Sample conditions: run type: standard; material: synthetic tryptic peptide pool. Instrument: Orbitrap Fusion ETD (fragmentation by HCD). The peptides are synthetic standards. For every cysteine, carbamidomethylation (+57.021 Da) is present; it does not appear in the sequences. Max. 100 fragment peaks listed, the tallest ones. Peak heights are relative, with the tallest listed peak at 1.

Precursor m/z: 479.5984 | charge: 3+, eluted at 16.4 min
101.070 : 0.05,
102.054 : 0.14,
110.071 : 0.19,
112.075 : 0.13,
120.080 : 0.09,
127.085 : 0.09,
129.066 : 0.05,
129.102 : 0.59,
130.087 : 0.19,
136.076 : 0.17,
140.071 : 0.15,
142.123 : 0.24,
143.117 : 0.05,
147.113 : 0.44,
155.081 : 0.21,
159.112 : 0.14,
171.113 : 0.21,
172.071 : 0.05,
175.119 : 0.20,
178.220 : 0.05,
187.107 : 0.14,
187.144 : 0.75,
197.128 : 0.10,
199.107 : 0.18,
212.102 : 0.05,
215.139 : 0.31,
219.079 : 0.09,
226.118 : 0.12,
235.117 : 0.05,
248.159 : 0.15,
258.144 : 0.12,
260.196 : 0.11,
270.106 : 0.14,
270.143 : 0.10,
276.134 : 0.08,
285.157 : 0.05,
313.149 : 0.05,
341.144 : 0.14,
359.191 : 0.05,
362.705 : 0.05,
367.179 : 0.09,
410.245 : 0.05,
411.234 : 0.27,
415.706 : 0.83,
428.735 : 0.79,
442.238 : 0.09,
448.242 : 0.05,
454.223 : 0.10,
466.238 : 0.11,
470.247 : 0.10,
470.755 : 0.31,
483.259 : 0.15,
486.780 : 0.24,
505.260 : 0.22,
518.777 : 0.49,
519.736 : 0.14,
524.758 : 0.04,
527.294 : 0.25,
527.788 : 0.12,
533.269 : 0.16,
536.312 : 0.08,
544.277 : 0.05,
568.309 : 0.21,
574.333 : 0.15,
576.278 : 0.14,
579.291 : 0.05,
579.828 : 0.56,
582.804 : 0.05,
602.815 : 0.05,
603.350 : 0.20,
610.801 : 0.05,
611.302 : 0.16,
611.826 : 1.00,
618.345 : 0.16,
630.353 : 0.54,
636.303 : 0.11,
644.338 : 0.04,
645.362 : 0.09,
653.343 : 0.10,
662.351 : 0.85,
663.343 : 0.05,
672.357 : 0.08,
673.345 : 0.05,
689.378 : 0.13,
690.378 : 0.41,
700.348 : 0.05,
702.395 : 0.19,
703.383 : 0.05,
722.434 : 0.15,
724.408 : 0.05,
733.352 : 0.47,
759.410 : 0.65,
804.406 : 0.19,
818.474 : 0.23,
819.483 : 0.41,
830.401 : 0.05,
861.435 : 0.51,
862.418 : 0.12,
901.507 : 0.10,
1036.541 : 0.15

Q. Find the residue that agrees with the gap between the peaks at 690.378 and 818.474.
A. With a residue mass of 128.095, lysine (K) matches the gap of 128.096.

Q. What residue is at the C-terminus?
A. Lysine (K)

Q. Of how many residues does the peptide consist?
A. It has 14 residues.

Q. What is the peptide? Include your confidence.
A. ITSVAM[+15.9949]KSGGTQLK
How sure: confident, 99%

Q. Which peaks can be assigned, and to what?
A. 611.826: y12++ | 662.351: y13++ | 187.144: a2 | 129.102: y1-H2O | 579.828: y12-CH4SO++ | 630.353: y13-CH4SO++ | 518.777: y10++ | 147.113: y1 | 690.378: y7 | 215.139: b2 | 486.780: y10-CH4SO++ | 818.474: y8 | 568.309: y11++ | 603.350: y6 | 130.087: y1-NH3 | 483.259: y9++ | 1036.541: y10 | 258.144: internal-SVA | 260.196: y2 | 653.343: y13-H2O++ | 197.128: b2-H2O | 901.507: y9-CH4SO | 536.312: y11-CH4SO++ | 101.070: imm Q | 359.191: internal-TSVA

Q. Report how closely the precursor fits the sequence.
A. Calculated m/z: 479.5974; error: +2.0 ppm.

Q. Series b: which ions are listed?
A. b2.

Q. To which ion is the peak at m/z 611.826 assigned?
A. Ion: y12++. m/z: 611.826. Corresponds to the last 12 residues (SVAMKSGGTQLK), charge 2+.

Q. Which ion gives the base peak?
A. mz=611.826; ion=y12++; description=the last 12 residues (SVAMKSGGTQLK), charge 2+